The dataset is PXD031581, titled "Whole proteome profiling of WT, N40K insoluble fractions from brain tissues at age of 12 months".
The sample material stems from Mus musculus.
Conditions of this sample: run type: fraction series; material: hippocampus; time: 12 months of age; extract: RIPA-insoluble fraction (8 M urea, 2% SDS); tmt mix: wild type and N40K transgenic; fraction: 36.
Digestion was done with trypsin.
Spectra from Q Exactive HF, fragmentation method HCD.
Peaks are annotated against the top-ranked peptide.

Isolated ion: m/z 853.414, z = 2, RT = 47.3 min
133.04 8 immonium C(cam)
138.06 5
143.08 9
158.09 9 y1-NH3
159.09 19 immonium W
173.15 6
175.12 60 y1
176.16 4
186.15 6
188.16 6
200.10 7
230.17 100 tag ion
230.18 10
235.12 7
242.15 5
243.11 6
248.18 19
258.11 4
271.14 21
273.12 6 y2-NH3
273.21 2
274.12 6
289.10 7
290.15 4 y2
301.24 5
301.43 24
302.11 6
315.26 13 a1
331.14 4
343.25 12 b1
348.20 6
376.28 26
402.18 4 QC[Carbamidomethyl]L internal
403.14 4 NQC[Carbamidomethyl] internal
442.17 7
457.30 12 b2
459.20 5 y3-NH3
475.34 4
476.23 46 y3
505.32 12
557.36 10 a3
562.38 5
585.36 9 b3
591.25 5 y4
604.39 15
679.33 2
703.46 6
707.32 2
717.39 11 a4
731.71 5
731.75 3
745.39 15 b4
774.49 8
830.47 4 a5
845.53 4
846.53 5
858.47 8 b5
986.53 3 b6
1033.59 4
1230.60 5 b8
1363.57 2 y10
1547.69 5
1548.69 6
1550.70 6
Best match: [TMT6plex]-LNQC[Carbamidomethyl]LQEDWDR
ID confidence: very high
Modified residues: a TMT 6/10/11-plex tag on the N-terminus and carbamidomethylation on C4
Elemental formula: C69[13C]4H113N20[15N]O24S
Calculated monoisotopic mass: 1704.8093 Da
Cleavages seen: 10 of 10
Protein match: Coiled-coil domain-containing protein 81 (Ccdc81, Q9D5W4)
Position in protein: 581-591
Taxon: Mus musculus